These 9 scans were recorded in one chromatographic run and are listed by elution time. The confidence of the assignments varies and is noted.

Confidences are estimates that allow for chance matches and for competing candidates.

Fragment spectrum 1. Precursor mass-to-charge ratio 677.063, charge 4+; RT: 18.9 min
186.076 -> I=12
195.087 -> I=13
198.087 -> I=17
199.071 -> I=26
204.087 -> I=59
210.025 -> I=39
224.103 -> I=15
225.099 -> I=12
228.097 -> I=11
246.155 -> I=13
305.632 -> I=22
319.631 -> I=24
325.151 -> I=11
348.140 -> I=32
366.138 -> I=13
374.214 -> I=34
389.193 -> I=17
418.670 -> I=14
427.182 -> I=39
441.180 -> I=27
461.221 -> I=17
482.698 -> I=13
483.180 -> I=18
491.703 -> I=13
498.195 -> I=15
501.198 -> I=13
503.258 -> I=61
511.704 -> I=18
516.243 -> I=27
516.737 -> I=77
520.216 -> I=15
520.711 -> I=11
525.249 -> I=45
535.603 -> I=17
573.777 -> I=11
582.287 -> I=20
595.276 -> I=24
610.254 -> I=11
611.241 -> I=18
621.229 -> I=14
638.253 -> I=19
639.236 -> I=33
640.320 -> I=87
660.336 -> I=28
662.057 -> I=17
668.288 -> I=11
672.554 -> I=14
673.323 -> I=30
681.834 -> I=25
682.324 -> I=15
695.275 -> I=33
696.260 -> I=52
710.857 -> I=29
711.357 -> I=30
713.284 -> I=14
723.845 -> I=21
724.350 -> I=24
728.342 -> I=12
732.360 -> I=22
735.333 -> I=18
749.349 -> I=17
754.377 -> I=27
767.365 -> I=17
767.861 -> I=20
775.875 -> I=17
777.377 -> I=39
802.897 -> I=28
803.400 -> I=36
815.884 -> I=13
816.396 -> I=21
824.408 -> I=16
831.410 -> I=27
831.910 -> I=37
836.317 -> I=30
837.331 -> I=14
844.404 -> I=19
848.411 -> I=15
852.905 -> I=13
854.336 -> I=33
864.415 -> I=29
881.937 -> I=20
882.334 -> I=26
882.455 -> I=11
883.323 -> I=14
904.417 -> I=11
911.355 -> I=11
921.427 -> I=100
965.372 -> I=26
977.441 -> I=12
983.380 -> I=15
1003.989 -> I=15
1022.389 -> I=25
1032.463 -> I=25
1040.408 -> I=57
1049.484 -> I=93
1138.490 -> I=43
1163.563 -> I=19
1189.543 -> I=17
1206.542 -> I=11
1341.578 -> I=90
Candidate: QSESSHGWTGPSTGVRQ(+0.98)GSHHEQAR at M+1
Est. probability: 90%
Modified residues: deamidation on Q17; Molecular formula: C110H166N40O41; Taxon: Homo sapiens; Residues whose order the peaks leave open: Q1-G7, W8-T9, G14-Q17, A24-R25
Fragment assignments:
ion	m/z
y2	246.155
y3	374.214
y4	503.258
y5	640.320
y6	777.377
y6²⁺	389.193
y7	864.415
y8	921.427
y8²⁺	461.221
y12²⁺	681.834
y13²⁺	732.360
y14²⁺	775.875
y15²⁺	824.408
y16²⁺	852.905
b7	713.284
b17³⁺	595.276
y8-NH3	904.417
y9-H2O	1032.463
y9-H2O²⁺	516.737
y10-NH3	1189.543
y12-NH3²⁺	673.323
y13-NH3²⁺	723.845
y14-NH3²⁺	767.365
y15-NH3²⁺	815.884
y16-NH3²⁺	844.404
b2-H2O	198.087
b2-NH3	199.071
b5-H2O	501.198
b6-H2O	638.253
b6-NH3	639.236
b6-H2O²⁺	319.631
b7-H2O	695.275
b7-NH3	696.260
b7-H2O²⁺	348.140
b8-NH3	882.334
b8-H2O²⁺	441.180
b9-NH3	983.380
b9-H2O²⁺	491.703
b10-NH3	1040.408
b10-H2O²⁺	520.216
b10-NH3²⁺	520.711
p-NH3⁴⁺	672.554
int. HG	195.087
int. SH	225.099
y13-NH3²⁺ 13C	724.350
y14-NH3²⁺ 13C	767.861

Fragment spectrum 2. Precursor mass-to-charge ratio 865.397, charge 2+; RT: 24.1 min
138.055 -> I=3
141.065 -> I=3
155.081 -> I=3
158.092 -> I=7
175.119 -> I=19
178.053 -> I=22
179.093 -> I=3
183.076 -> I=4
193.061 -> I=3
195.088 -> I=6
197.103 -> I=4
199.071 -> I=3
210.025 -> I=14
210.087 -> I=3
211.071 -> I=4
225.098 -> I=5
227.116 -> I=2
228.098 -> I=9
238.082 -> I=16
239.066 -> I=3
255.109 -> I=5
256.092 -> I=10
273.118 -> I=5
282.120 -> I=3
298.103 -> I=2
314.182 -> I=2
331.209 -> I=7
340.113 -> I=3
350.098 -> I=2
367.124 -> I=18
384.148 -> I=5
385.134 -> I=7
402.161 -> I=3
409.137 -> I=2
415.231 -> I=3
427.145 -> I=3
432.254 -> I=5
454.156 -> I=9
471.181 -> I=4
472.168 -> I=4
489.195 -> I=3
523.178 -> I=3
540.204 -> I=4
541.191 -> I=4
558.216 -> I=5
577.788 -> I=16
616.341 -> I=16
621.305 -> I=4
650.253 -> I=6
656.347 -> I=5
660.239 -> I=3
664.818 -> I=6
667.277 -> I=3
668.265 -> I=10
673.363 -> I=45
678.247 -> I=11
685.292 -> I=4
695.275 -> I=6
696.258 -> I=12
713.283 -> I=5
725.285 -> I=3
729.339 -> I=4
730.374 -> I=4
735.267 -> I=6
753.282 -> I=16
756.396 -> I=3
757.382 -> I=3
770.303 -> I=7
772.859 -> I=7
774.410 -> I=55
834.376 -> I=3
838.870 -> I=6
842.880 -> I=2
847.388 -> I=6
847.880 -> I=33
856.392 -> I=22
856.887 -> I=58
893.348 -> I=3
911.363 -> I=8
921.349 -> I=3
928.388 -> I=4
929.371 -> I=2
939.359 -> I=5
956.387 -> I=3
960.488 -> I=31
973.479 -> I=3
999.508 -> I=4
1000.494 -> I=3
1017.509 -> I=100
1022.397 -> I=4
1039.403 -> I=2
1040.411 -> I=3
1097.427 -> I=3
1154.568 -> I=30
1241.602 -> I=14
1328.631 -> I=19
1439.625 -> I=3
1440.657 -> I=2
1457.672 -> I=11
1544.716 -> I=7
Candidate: (+57.02)-QSESSHGWTGPSTGVR
Est. probability: 25%
Not ruled out: anything else (confidence 75%)
Fragment assignments:
ion	m/z
y1	175.119
y3	331.209
y4	432.254
y6	616.341
y7	673.363
y8	774.410
y9	960.488
y10	1017.509
y11	1154.568
y11²⁺	577.788
y12	1241.602
y12²⁺	621.305
y13	1328.631
y13²⁺	664.818
y14	1457.672
y14²⁺	729.339
y15	1544.716
y15²⁺	772.859
b2	273.118
b3	402.161
b4	489.195
b6	713.283
b7	770.303
b8	956.387
y3-NH3	314.182
y4-NH3	415.231
y8-H2O	756.396
y8-NH3	757.382
y10-H2O	999.508
y10-NH3	1000.494
y14-NH3	1440.657
b2-H2O	255.109
b2-NH3	256.092
b3-H2O	384.148
b3-NH3	385.134
b4-H2O	471.181
b4-NH3	472.168
b5-H2O	558.216
b6-H2O	695.275
b6-NH3	696.258
b7-NH3	753.282
b8-NH3	939.359
b9-NH3	1040.411
b10-NH3	1097.427
a1	158.092
a6	685.292
a8	928.388
p-H2O²⁺	856.392
p-NH3²⁺	856.887
int. GP	155.081
int. HG	195.088
int. SH-CO	197.103
int. SH	225.098
int. SHG	282.120

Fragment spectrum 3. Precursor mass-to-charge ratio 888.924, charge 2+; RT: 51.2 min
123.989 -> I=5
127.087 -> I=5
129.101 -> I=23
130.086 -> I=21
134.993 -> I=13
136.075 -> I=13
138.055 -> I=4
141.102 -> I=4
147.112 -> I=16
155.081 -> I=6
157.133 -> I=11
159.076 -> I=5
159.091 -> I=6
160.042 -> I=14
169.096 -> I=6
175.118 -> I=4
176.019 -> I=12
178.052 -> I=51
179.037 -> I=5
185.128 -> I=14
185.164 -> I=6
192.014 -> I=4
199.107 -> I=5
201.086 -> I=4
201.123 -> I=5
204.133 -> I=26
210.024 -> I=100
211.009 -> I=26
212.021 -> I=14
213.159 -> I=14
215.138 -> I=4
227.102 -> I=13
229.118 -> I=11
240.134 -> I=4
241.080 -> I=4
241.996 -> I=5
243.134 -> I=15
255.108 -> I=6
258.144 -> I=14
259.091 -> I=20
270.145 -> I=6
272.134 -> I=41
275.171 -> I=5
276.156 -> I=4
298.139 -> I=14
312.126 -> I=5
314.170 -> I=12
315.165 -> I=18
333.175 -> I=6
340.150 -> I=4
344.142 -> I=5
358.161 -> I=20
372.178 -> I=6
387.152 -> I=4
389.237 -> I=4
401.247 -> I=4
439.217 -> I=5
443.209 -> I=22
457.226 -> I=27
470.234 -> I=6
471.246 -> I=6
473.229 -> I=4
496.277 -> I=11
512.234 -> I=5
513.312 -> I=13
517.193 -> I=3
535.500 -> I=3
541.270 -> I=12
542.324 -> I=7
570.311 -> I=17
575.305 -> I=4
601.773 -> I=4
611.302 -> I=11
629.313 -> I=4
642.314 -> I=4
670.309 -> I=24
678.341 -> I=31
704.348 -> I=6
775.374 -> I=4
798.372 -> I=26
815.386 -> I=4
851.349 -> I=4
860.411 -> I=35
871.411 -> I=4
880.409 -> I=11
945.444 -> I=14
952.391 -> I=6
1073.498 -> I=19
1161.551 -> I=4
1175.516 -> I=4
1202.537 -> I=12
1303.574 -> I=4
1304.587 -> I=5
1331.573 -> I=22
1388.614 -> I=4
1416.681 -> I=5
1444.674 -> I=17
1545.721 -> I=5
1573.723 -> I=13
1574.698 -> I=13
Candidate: RDPTAEQFQEELE(+57.02)K
Est. probability: 70%
Not ruled out: RDPTAEQFQEE(+57.02)LEK (confidence 5%); anything else (confidence 25%)
Positional isomers that this scan does not fully resolve.
Fragment assignments for the first candidate:
ion	m/z
y1	147.112
y2	333.175
y4	575.305
y5	704.348
b2	272.134
b4	470.234
b5	541.270
b6	670.309
b7	798.372
b8	945.444
b8²⁺	473.229
b9	1073.498
b10	1202.537
b10²⁺	601.773
b11	1331.573
b12	1444.674
y1-H2O	129.101
y1-NH3	130.086
y2-H2O	315.165
y6-NH3	815.386
b2-NH3	255.108
a6	642.314
p-NH3²⁺	880.409
int. PTA	270.145
int. EEL	372.178
int. QEE	387.152

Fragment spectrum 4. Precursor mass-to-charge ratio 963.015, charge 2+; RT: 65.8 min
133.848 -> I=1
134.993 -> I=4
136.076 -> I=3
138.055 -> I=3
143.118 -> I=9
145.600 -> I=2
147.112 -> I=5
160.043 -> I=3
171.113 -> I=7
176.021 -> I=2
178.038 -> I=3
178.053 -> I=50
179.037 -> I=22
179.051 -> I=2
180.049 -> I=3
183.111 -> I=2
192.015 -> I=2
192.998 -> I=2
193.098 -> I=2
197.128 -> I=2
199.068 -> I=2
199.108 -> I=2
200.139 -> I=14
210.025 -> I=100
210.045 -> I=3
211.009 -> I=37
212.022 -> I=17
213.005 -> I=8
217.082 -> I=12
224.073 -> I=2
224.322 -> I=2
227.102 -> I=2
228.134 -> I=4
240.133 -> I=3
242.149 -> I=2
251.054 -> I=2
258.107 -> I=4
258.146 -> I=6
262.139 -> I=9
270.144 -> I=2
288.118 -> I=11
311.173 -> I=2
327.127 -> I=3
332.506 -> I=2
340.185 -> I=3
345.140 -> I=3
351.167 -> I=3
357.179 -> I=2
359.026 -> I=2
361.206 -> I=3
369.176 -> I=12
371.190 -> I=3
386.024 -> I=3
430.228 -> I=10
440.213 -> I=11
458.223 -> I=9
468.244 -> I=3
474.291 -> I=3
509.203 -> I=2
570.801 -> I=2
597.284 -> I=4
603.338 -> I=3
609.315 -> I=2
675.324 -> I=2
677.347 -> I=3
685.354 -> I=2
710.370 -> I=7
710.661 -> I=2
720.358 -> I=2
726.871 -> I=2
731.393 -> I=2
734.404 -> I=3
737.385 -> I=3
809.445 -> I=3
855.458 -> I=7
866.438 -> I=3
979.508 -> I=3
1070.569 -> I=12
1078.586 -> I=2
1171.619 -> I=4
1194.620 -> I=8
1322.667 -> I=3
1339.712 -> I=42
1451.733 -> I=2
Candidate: GLSEAKPATPEIQEIVDK
Est. probability: 99%
Modified residues: none; Molecular formula: C84H141N21O30; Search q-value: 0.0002; Taxon: Homo sapiens; Residues whose order the peaks leave open: G1-L2, E4-A5, P7-A8, P10-I12
Fragment assignments:
ion	m/z
y1	147.112
y2	262.139
y3	361.206
y4	474.291
y5	603.338
y6	731.393
y9	1070.569
y10	1171.619
y12	1339.712
y13²⁺	734.404
b2	171.113
b3	258.146
b5	458.223
b9	855.458
b14	1451.733
b3-H2O	240.133
b4-H2O	369.176
b5-H2O	440.213
b8-NH3	737.385
b10-NH3²⁺	468.244
a2	143.118
a5	430.228
int. PAT	270.144
int. SEA	288.118
int. PEI	340.185
int. EIQ	371.190
int. PEIQE	597.284
int. PEIQEI	710.370

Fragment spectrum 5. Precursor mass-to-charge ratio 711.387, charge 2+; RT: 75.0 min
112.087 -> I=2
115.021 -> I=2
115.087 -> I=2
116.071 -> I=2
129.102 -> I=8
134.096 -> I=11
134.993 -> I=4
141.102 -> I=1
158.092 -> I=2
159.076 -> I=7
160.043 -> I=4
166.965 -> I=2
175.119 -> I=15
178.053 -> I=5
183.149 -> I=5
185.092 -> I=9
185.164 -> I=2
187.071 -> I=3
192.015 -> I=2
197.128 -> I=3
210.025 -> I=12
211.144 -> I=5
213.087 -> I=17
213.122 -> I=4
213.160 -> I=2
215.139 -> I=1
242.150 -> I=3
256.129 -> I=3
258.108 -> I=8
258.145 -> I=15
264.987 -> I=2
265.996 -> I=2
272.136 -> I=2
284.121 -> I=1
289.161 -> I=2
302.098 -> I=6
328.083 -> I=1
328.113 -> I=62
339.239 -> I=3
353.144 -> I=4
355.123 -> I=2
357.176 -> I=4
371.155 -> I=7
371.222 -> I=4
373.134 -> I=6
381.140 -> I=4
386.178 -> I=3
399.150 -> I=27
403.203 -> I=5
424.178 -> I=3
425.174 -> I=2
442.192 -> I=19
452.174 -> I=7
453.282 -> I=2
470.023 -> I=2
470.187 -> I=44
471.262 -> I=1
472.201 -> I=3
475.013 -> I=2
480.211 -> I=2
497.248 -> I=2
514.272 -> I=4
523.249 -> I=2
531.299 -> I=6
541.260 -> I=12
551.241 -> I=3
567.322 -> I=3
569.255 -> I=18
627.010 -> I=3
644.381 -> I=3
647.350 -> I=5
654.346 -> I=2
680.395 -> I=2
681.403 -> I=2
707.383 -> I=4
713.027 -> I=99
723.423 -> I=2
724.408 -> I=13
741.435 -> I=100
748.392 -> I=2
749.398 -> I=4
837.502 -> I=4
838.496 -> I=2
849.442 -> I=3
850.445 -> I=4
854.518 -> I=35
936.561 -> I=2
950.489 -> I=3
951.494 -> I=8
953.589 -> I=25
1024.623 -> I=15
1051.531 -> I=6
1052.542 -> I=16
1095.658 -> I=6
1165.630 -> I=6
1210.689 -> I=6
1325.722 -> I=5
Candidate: TGVITTTTPFLDR
Est. probability: 85%
Not ruled out: anything else (confidence 15%)
Modified residues: none; Molecular formula: C63H104N16O21; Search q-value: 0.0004; Taxon: Homo sapiens; Residues whose order the peaks leave open: T1-G2, P9-D12
Fragment assignments:
ion	m/z
y1	175.119
y5	647.350
y6	748.392
y7	849.442
y8	950.489
y9	1051.531
b2	159.076
b3	258.145
b4	371.222
y1-NH3	158.092
y2-H2O	272.136
imm R-NH3	112.087

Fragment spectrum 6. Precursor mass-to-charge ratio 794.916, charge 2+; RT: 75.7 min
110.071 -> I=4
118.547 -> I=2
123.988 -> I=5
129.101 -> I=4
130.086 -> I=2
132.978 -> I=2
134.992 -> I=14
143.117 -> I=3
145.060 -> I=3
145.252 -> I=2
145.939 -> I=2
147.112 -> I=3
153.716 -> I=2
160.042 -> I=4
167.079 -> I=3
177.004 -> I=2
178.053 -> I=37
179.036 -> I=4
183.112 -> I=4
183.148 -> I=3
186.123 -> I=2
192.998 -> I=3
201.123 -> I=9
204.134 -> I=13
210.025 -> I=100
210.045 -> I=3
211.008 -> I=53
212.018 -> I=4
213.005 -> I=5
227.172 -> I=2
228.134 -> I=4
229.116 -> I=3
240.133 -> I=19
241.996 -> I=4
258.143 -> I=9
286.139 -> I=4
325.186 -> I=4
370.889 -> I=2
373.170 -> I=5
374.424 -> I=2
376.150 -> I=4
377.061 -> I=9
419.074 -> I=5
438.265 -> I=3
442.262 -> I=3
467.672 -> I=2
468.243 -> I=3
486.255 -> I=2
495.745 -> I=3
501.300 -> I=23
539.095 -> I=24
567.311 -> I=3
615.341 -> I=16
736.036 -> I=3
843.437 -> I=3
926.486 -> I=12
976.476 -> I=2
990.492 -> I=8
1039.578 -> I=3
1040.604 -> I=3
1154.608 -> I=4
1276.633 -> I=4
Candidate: LSGLDIM(+15.99)EVNPSLGK
Est. probability: 99%
Modified residues: oxidation on M7; Molecular formula: C68H117N17O24S; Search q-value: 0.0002; Taxon: Homo sapiens; Residues whose order the peaks leave open: L1-S2, L4-D5, M7-V9, P11-L13
Fragment assignments:
ion	m/z
y1	147.112
y2	204.134
y5	501.300
y6	615.341
y9	990.492
y9²⁺	495.745
b2	201.123
b3	258.143
b5	486.255
y1-H2O	129.101
y1-NH3	130.086
y2-H2O	186.123
y9-CH4SO	926.486
y10-CH4SO	1039.578
b2-H2O	183.112
b3-H2O	240.133
b5-H2O	468.243
int. GLD	286.139
int. SGLD	373.170
int. DIM(+15.99)	376.150

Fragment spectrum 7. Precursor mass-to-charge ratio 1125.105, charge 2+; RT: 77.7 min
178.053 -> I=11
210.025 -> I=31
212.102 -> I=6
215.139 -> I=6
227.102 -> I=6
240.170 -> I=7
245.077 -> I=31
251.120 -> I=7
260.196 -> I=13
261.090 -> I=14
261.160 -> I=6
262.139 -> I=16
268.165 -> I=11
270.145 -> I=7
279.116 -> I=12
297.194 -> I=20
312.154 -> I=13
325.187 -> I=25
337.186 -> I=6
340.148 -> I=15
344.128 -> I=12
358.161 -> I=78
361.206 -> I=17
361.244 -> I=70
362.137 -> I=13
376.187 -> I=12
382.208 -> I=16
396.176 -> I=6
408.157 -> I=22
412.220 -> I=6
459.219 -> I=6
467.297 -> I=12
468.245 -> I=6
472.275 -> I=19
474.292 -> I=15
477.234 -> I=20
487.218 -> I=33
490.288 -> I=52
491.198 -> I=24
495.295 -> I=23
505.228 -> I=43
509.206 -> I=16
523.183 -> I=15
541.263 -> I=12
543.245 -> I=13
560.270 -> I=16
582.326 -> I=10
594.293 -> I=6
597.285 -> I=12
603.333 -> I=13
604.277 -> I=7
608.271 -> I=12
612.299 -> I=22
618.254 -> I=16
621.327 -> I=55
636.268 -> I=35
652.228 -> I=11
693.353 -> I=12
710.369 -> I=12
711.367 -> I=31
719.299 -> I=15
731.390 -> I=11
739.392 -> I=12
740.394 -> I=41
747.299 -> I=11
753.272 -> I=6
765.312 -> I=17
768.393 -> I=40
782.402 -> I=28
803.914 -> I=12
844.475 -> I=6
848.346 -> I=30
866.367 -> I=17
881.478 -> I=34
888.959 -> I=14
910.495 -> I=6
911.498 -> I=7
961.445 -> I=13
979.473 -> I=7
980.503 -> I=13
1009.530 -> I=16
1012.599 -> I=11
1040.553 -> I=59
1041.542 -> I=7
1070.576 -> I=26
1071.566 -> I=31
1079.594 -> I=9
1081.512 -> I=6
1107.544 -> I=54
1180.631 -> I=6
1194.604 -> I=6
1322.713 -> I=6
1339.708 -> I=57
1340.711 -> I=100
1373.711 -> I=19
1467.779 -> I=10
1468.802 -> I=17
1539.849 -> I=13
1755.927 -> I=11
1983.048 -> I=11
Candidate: (+57.02)-IPGGLSEAKPATPEIQEIVDK
Est. probability: 75%
Not ruled out: anything else (confidence 25%)
Fragment assignments:
ion	m/z
y2	262.139
y3	361.206
y4	474.292
y5	603.333
y6	731.390
y7	844.475
y9	1070.576
y12	1339.708
b2	268.165
b3	325.187
b4	382.208
b5	495.295
b6	582.326
b7	711.367
b8	782.402
b9	910.495
b7-H2O	693.353
a2	240.170
a3	297.194
a5	467.297

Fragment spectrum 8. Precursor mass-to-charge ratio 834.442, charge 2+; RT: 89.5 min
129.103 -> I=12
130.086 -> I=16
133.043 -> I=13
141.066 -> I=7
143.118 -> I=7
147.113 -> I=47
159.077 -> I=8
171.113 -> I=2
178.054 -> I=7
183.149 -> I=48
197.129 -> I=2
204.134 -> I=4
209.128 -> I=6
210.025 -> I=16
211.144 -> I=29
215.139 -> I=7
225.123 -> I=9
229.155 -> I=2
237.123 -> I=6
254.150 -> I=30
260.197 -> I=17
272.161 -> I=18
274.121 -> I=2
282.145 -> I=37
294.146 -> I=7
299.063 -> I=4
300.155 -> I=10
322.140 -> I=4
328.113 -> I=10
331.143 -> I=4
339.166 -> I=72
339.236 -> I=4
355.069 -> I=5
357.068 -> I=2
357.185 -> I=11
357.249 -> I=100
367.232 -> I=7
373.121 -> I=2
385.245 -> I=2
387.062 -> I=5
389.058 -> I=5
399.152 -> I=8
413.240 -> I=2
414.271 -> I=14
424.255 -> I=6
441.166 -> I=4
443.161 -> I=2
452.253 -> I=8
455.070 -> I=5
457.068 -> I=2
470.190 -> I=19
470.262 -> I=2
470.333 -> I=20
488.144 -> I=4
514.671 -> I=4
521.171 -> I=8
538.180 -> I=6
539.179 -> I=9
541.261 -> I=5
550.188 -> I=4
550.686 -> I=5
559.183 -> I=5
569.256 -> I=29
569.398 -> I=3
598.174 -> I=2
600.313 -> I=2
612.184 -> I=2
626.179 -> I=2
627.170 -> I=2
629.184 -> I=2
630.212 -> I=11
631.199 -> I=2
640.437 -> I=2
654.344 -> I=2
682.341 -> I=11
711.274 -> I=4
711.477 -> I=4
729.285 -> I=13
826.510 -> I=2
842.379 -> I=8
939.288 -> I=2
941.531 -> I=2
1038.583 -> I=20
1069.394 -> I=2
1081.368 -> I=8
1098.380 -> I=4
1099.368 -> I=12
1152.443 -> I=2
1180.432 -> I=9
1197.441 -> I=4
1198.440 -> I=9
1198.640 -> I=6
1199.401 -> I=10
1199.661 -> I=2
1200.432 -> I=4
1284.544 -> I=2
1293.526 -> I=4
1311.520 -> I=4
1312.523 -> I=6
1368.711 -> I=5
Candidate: E(+57.02)LGIC(+57.02)PDDAAVIPIK
Est. probability: 20%
Not ruled out: (+57.02)-ELGIC(+57.02)PDDAAVIPIK (confidence 10%); anything else (confidence 70%)
Positional isomers that this scan does not fully resolve.
Fragment assignments for the first candidate:
ion	m/z
y1	147.113
y2	260.197
y3	357.249
y4	470.333
y5	569.398
y6	640.437
y7	711.477
y8	826.510
y9	941.531
y10	1038.583
y13	1368.711
b2	300.155
b4	470.262
b7	842.379
y1-H2O	129.103
y1-NH3	130.086
b2-H2O	282.145
b3-H2O	339.166
b4-H2O	452.253
a1	159.077
a2	272.161
int. LG-CO	143.118
int. LG	171.113
int. IP-CO	183.149
int. IP	211.144
int. IC(+57.02)	274.121
int. PDD	328.113
int. GIC(+57.02)	331.143
int. PDDA	399.152
int. PDDAA	470.190
int. C(+57.02)PDD	488.144
int. PDDAAV	569.256
imm C(cam)	133.043

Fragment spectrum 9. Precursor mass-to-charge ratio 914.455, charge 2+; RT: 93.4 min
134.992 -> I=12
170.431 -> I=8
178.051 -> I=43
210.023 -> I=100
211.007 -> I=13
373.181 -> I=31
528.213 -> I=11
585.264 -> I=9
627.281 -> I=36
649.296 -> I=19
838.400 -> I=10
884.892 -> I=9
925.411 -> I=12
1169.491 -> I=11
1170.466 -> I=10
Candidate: FGGEHVPNSPFQVTALAG
Est. probability: 90%
Modified residues: none; Molecular formula: C83H122N22O25; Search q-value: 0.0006; Taxon: Homo sapiens; Residues whose order the peaks leave open: F1-H5, P7-S9, P10-F11, V13-G18
Fragment assignments:
ion	m/z
b5	528.213
b6	627.281
b9	925.411
b11²⁺	585.264
b12²⁺	649.296
int. PFQ	373.181

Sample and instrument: The origin of the sample is Homo sapiens. Acetonitrile protein precipitation, DTT/iodoacetamide, two-step trypsin digestion, C18 ZipTip desalting, MassPREP digest standard spike; nanoLC M-Class HSS T3 C18 180 min gradient, Q Exactive Plus, positive DDA top10; pooled libraries in split m/z ranges. Sample details: run type: pooled QC. Proteins were proteolysed with trypsin. Measured on Q Exactive Plus (HCD).